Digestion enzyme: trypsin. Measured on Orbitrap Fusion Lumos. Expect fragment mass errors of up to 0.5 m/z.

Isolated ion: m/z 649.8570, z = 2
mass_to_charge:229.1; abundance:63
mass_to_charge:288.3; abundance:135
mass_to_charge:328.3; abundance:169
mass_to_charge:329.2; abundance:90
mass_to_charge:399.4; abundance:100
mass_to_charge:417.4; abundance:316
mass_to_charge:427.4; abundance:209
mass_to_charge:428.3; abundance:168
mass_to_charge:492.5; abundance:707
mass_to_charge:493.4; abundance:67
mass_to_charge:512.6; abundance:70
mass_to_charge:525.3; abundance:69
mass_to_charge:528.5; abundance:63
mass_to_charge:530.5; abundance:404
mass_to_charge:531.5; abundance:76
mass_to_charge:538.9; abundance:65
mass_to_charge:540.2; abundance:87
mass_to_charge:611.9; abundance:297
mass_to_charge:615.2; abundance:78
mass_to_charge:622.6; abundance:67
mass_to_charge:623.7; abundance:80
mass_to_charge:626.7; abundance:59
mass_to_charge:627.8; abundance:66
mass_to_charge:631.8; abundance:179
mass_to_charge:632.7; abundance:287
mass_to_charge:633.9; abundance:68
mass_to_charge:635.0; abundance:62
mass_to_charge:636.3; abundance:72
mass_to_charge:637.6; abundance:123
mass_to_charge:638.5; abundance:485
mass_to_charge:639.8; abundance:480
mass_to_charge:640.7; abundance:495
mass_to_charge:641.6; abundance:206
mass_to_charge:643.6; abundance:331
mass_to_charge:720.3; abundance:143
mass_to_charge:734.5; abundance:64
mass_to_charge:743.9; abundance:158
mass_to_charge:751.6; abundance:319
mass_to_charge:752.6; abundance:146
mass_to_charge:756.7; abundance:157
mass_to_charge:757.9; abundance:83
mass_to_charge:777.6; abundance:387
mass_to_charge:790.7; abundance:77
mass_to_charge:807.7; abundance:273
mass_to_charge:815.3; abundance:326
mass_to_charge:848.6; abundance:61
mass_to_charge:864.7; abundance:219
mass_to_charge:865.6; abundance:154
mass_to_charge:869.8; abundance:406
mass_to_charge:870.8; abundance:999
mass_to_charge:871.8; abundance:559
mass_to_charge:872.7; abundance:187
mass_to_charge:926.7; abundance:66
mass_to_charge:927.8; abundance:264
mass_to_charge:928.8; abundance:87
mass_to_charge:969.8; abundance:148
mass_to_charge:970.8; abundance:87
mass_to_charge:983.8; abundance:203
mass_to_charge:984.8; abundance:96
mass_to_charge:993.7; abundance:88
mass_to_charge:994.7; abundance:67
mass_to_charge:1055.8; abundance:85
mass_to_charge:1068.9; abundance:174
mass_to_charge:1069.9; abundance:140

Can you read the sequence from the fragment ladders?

The neutral mass calculated from the precursor m/z 649.8570 and charge 2+ is 1297.699 Da.

y series | from C-terminus | start H2O + H+ (19.018):
y2 288.3: +269.3 = a mass that would fit L/I + R
y3 417.4: +129.1 = E
y4 530.5: +113.1 = L/I
y5 643.6: +113.1 = L/I
y6 756.7: +113.1 = L/I
y7 870.8: +114.1 = N
y8 927.8: +57.0 = G
y9 1055.8: +128.0 = K/Q
Gap between the last y ion and the whole peptide (MH+): 242.9 = a mass that would fit D + K/Q, or E + N, or G + W, or R + S

These steps get as far as <gap 242.9>(K/Q)GNLLLE<gap 269.3>, leaving the gaps open. Leu and Ile weigh the same, so both are written L.

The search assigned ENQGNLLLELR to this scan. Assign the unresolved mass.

EN accounts for the 242.9 gap (calc. 243.086).
LR accounts for the 269.3 gap (calc. 269.185).
Calculated mass 1297.699 Da; observed 1297.699 Da.

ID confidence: 99%
Peak identities: 870.8 -> y7; 871.8 -> y7 13C; 640.7 -> parent-H2O 2+; 638.5 -> b6-H2O; 530.5 -> y4; 643.6 -> y5; 751.6 -> b7-H2O; 417.4 -> y3; 927.8 -> y8; 864.7 -> b8-H2O; 756.7 -> y6; 752.6 -> b7-H2O 13C; 288.3 -> y2; 399.4 -> y3-H2O; 993.7 -> b9-H2O; 928.8 -> y8 13C; 1055.8 -> y9; 757.9 -> y6 13C; 531.5 -> y4 13C; 512.6 -> y4-H2O; 525.3 -> b5-H2O; 528.5 -> y9 2+